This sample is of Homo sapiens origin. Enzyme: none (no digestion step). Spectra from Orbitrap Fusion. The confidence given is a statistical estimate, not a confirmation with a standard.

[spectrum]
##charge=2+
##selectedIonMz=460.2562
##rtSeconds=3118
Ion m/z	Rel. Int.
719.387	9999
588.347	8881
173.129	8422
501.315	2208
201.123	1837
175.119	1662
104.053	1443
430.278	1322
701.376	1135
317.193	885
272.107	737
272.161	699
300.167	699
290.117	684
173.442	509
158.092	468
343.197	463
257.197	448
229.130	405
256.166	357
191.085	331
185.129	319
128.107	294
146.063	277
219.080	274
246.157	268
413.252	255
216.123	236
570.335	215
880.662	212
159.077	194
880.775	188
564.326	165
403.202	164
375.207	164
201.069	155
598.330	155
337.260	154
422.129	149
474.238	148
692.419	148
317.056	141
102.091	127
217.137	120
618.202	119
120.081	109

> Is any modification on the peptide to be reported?
No, nothing to report.

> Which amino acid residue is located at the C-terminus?
R, that is, arginine.

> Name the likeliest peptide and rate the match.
{"SLMSALAAR": "firm, 99%"}

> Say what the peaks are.
175.119 is y1 | 246.157 is y2 | 317.193 is y3 | 430.278 is y4 | 501.315 is y5 | 588.347 is y6 | 719.387 is y7 | 201.123 is b2 | 158.092 is y1-NH3 | 229.130 is y2-NH3 | 300.167 is y3-NH3 | 413.252 is y4-NH3 | 570.335 is y6-H2O | 701.376 is y7-H2O | 173.129 is a2 | 159.077 is int SA | 185.129 is int AL | 191.085 is int MS-CO | 201.069 is int MS-H2O | 219.080 is int MS | 256.166 is int ALA | 272.107 is int MSA-H2O | 272.161 is int SAL | 290.117 is int MSA | 343.197 is int SALA | 403.202 is int LMSA | 104.053 is imm. M

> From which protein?
Bifunctional methylenetetrahydrofolate dehydrogenase/cyclohydrolase, mitochondrial (MTHFD2, P13995), residues 5 to 13.